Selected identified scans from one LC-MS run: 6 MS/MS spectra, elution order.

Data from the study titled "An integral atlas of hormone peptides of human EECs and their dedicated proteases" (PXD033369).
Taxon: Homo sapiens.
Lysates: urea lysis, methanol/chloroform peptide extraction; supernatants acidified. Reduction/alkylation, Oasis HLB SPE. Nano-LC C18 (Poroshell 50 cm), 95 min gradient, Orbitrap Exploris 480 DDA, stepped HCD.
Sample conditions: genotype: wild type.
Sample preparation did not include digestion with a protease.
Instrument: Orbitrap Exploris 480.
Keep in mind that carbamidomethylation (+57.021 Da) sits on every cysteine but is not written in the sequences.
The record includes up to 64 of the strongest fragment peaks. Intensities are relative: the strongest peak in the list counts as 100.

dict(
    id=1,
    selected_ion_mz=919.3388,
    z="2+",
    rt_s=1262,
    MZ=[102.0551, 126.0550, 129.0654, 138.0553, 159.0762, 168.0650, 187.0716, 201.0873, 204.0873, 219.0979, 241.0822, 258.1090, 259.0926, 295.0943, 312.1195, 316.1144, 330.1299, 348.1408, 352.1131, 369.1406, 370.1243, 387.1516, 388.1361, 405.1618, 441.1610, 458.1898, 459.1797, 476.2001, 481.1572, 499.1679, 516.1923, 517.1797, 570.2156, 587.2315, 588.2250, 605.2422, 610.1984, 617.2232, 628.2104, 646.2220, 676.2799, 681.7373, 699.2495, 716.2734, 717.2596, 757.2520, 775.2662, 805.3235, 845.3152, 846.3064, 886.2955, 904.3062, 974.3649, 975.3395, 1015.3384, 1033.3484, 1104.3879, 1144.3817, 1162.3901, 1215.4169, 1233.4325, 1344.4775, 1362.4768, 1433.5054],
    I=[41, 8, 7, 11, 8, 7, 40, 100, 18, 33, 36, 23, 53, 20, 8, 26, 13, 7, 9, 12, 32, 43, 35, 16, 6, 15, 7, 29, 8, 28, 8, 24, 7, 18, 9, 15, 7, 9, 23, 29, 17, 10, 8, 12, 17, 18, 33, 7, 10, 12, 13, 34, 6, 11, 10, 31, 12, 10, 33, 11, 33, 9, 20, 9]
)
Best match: EEEEEEEEEAEAGEEA
P(correct): 99%
Chemical formula: C71H104N16O41
Identified fragments: a1 = 102.0551, int. AG = 129.0654, int. GE-CO = 159.0762, int. GE = 187.0716, y2-H2O = 201.0873, y2 = 219.0979, b2-H2O = 241.0822, int. EAG = 258.1090, b2 = 259.0926, int. GEE = 316.1144, y3-H2O = 330.1299, y3 = 348.1408, b3-H2O = 370.1243, y4-H2O = 387.1516, b3 = 388.1361, y4 = 405.1618, y5-H2O = 458.1898, y5 = 476.2001, b4-H2O = 499.1679, b4 = 517.1797, y6-H2O = 587.2315, y6 = 605.2422, b5-H2O = 628.2104, b5 = 646.2220, y7 = 676.2799, b6-H2O = 757.2520, b6 = 775.2662, y8 = 805.3235, b7-H2O = 886.2955, b7 = 904.3062, b8-H2O = 1015.3384, b8 = 1033.3484, b9-H2O = 1144.3817, b9 = 1162.3901, b10-H2O = 1215.4169, b10 = 1233.4325, b11 = 1362.4768, b12 = 1433.5054

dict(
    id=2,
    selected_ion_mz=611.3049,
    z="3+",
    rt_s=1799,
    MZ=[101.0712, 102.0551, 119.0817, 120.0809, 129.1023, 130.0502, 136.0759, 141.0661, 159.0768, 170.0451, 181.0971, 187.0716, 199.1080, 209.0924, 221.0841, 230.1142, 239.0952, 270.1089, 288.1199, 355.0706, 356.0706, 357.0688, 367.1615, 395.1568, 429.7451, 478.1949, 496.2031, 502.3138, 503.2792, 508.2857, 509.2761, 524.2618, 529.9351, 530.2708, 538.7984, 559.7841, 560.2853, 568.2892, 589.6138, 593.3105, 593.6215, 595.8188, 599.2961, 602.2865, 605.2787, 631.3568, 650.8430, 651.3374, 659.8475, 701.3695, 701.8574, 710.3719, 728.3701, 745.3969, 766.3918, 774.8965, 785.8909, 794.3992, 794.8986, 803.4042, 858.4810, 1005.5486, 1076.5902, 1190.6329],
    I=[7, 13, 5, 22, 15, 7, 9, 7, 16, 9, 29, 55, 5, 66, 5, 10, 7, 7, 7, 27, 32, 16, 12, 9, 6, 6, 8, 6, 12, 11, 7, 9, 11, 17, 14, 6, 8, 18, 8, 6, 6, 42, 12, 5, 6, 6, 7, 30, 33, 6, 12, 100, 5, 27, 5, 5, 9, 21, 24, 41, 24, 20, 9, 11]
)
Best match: EPGETQNAFLNERKQA
P(correct): 99%
Chemical formula: C77H122N24O28
Identified fragments: Imm-Q = 101.0712, a1 = 102.0551, Imm-F = 120.0809, int. GE-CO = 159.0768, int. GE = 187.0716, a2 = 199.1080, b2-H2O = 209.0924, int. TQ = 230.1142, int. GET-H2O = 270.1089, int. GET = 288.1199, b4-H2O = 395.1568, y7++ = 429.7451, b5-H2O = 496.2031, y4 = 502.3138, y8++ = 503.2792, y9++ = 538.7984, y15+++ = 568.2892, y10++ = 595.8188, y5 = 631.3568, y11-H2O++ = 650.8430, y11-NH3++ = 651.3374, y11++ = 659.8475, y12-H2O++ = 701.3695, y12-NH3++ = 701.8574, y12++ = 710.3719, y6-NH3 = 728.3701, y6 = 745.3969, y13++ = 774.8965, y14-H2O++ = 794.3992, y14-NH3++ = 794.8986, y14++ = 803.4042, y7 = 858.4810, y8 = 1005.5486, y9 = 1076.5902, y10 = 1190.6329

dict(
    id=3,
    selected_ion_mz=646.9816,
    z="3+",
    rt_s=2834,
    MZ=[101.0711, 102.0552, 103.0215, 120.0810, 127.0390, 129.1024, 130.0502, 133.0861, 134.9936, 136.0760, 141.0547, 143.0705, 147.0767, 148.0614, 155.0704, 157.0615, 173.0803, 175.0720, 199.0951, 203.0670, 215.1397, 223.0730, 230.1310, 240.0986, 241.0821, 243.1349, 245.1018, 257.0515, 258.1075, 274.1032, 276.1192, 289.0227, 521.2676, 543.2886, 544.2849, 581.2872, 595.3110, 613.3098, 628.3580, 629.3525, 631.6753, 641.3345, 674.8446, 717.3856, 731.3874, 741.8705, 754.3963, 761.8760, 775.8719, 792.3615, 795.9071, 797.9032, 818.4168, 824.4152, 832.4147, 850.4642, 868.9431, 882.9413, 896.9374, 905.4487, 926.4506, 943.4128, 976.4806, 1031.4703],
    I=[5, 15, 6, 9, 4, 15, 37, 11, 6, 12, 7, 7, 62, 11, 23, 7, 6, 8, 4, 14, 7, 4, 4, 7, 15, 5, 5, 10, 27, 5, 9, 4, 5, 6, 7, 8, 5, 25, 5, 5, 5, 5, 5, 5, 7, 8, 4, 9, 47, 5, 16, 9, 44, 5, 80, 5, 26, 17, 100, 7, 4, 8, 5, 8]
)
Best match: SDAASPREEPRAPWIEQ
P(correct): 99%
Chemical formula: C83H127N25O29
Identified fragments: Imm-Q = 101.0711, Imm-E = 102.0552, y1-NH3 = 130.0502, y1 = 147.0767, a2 = 175.0720, b2 = 203.0670, int. IE-CO = 215.1397, int. IE = 243.1349, y2-H2O = 258.1075, b3 = 274.1032, y2 = 276.1192, b14++ = 775.8719, y13++ = 797.9032, y14-H2O++ = 824.4152, b15++ = 832.4147, y15++ = 868.9431, b16++ = 896.9374, y16++ = 926.4506, b9 = 943.4128

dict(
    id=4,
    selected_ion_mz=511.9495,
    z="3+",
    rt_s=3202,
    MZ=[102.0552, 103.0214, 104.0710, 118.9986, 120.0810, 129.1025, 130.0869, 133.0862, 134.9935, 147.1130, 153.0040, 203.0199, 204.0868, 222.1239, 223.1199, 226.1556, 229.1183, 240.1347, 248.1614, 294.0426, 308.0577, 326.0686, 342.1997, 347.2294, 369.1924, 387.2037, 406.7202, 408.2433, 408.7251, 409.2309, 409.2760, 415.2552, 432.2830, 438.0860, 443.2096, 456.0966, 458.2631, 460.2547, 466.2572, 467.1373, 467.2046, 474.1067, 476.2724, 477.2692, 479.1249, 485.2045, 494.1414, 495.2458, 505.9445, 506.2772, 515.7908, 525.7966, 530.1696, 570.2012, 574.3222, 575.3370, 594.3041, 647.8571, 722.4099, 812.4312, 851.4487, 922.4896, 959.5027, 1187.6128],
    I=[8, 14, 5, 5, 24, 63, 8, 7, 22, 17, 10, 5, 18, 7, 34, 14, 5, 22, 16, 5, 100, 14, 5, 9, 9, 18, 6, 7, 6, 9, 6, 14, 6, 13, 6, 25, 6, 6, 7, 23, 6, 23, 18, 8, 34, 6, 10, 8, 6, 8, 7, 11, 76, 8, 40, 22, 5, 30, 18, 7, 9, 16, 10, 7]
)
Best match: (-17.03)-QKFPKAEFVEVTK
P(correct): 99%
Chemical formula: C73H112N16O20
Identified fragments: Imm-E = 102.0552, Imm-F = 120.0810, y1-H2O = 129.1025, y1-NH3 = 130.0869, y1 = 147.1130, b2-H2O = 222.1239, b2 = 240.1347, y2 = 248.1614, b6++ = 342.1997, y3 = 347.2294, b3-H2O = 369.1924, b3 = 387.2037, b7++ = 406.7202, y4-H2O = 458.2631, y4 = 476.2724, precursor-H2O+++ = 505.9445, precursor-NH3+++ = 506.2772, y9++ = 525.7966, y10++ = 574.3222, y5 = 575.3370, b10++ = 594.3041, y11++ = 647.8571, y6 = 722.4099, b7 = 812.4312, y7 = 851.4487, y8 = 922.4896, b8 = 959.5027, b10 = 1187.6128

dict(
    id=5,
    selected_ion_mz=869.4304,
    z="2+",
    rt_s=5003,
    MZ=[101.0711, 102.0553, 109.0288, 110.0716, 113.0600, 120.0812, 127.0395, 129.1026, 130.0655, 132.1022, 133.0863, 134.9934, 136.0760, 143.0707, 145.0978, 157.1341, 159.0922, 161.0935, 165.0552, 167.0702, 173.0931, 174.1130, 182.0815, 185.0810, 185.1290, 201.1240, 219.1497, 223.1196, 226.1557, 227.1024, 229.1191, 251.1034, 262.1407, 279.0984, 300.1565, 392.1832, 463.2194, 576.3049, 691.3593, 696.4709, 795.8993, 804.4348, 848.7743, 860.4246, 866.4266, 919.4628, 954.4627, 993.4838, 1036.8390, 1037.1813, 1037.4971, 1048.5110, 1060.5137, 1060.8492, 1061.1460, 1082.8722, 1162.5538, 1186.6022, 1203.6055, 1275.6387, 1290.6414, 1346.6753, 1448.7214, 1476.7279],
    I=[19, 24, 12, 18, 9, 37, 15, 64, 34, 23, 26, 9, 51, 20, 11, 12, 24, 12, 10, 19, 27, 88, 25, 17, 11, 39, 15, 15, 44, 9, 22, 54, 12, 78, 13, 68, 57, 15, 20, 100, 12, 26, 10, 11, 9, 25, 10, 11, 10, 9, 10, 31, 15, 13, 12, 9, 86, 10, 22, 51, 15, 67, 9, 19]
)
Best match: DYIALNEDLRSWTAA
P(correct): 85%
Alternative assignments: DYLALNEDLRSWTAA (15%)
I/L variants: identical fragment masses.
Chemical formula: C77H116N20O26
Identified fragments for the first candidate: Imm-E = 102.0553, Imm-Y = 136.0760, int. TA-CO = 145.0978, int. IA-CO = 157.1341, Imm-W = 159.0922, y2 = 161.0935, int. TA = 173.0931, int. IA = 185.1290, int. DL-CO = 201.1240, int. DL = 229.1191, a2 = 251.1034, y3 = 262.1407, b2 = 279.0984, b3 = 392.1832, b4 = 463.2194, b5 = 576.3049, y6 = 691.3593, y7 = 804.4348, precursor-H2O++ = 860.4246, y8 = 919.4628, y9 = 1048.5110, y10 = 1162.5538, b10 = 1203.6055, y11 = 1275.6387, b11 = 1290.6414, y12 = 1346.6753, a12 = 1448.7214, b12 = 1476.7279

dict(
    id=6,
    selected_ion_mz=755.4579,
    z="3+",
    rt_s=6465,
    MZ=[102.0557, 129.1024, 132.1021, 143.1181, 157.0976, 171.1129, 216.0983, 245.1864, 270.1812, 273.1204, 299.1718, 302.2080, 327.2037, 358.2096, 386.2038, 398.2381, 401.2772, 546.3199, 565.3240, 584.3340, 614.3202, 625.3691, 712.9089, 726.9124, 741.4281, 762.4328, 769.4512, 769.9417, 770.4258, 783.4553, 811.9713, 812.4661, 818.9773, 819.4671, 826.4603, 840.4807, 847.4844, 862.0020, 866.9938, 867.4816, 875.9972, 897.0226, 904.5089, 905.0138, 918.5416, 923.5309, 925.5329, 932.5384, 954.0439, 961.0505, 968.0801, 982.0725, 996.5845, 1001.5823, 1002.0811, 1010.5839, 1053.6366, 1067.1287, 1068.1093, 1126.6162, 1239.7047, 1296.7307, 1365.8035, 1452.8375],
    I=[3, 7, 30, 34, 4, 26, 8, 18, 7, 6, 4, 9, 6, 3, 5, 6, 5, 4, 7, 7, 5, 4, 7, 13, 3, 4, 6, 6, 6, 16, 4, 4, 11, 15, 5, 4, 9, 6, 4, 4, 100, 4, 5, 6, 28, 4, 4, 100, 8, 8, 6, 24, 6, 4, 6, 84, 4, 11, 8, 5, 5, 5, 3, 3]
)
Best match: SQGLLDRKEVLGGVIAGGLVGLI
P(correct): 90%
Chemical formula: C101H178N28O30
Identified fragments: Imm-E = 102.0557, int. GV-CO = 129.1024, y1 = 132.1021, int. GL-CO = 143.1181, int. GV = 157.0976, int. GL = 171.1129, b2 = 216.0983, y2 = 245.1864, int. VLG = 270.1812, b3 = 273.1204, int. QGL = 299.1718, y3 = 302.2080, int. VLGG = 327.2037, a4 = 358.2096, b4 = 386.2038, y4 = 401.2772, b6 = 614.3202, b14++ = 726.9124, b15++ = 783.4553, b16++ = 818.9773, b17++ = 847.4844, b18-H2O++ = 866.9938, b18-NH3++ = 867.4816, b18++ = 875.9972, b19-H2O++ = 923.5309, b19++ = 932.5384, b20++ = 982.0725, b21-H2O++ = 1001.5823, b21-H2O++ iso1 = 1002.0811, b21++ = 1010.5839, b22++ = 1067.1287, b10 = 1126.6162, b11 = 1239.7047, b12 = 1296.7307